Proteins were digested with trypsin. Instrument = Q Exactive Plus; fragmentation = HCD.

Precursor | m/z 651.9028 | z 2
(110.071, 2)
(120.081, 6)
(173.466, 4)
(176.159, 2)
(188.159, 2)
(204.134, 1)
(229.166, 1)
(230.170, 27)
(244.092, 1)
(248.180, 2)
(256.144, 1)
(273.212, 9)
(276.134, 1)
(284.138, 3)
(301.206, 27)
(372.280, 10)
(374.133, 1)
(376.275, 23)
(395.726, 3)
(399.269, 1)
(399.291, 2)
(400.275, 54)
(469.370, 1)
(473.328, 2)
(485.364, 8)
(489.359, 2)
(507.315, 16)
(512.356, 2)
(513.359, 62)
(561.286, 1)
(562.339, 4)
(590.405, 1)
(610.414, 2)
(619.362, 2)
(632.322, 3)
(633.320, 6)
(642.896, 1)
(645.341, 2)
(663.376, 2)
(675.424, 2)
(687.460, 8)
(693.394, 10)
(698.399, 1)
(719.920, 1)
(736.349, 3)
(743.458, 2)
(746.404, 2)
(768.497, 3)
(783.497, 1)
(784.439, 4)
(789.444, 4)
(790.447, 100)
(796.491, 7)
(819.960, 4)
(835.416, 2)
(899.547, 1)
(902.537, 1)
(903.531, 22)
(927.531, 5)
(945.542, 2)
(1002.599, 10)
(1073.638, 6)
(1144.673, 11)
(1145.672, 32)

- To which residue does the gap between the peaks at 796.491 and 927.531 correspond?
  Taking the difference yields 131.040, in agreement with methionine (M), residue mass 131.040.

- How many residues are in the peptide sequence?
  It contains 7 residues.

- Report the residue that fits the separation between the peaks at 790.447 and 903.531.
  Observed 113.084, residue mass 113.084, matched to leucine or isoleucine (L/I).

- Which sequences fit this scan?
  #1 (tmt)-AVLPWMK(tmt) - 99%

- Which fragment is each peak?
  230.17: intact tag, 256.14: PW-CO internal, 273.21: a1, 284.14: PW internal, 301.21: b1, 372.28: a2, 376.28: y1, 395.73: y4^2, 400.28: b2, 485.36: a3, 507.32: y2, 513.36: b3, 610.41: b4, 642.90: p-H2O^2, 693.39: y3, 768.50: a5, 790.45: y4, 796.49: b5, 903.53: y5, 927.53: b6, 1002.60: y6

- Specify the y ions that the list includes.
  y1, y2, y3, y4, y5 and y6.